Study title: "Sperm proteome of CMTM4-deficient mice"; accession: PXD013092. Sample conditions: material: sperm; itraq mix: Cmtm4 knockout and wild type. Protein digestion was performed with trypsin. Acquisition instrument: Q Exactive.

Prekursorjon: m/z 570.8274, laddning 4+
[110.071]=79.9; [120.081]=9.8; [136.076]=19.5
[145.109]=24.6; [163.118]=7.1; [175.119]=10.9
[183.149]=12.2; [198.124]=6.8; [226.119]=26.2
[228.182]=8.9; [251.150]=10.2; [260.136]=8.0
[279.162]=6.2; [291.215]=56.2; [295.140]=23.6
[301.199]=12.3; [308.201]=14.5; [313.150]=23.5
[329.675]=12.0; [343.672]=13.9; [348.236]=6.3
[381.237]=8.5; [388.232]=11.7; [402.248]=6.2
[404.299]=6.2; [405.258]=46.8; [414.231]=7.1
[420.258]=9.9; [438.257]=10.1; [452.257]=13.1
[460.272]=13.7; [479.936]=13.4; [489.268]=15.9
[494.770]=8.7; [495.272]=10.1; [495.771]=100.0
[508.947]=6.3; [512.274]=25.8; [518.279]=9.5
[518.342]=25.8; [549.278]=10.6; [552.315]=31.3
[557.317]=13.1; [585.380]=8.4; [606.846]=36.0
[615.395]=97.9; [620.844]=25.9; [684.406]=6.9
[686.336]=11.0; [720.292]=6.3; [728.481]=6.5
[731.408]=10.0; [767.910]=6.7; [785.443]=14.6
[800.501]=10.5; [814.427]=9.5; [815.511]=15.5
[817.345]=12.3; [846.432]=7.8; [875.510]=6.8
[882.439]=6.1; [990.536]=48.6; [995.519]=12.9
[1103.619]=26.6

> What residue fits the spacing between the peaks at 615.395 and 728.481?
That is a gap of 113.086, so it matches leucine or isoleucine (L/I) (residue mass 113.084).

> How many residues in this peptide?
It contains 16 residues.

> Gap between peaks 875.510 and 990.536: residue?
The gap is 115.026, which matches aspartate (D), residue mass 115.027.

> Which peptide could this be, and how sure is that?
(itraq4)-DTK(itraq4)LEDLHPQSLPLNK(itraq4)
ID confidence: 0.99
Other possibilities: n/a

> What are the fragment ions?
  110.07 H immonium
  145.11 tag ion
  198.12 internal PQ-CO
  226.12 internal PQ
  251.15 internal LH
  260.14 b1
  291.22 y1
  295.14 internal PQS-H2O
  308.20 y4++
  313.15 internal PQS
  388.23 y2-NH3
  405.26 y2
  414.23 b8+++
  438.26 b5++
  489.27 b10+++
  495.77 b6++
  518.28 b11+++
  518.34 y3
  552.32 b7++
  615.40 y4
  620.84 b8++
  728.48 y5
  815.51 y6
  875.51 b5
  990.54 b6
  1103.62 b7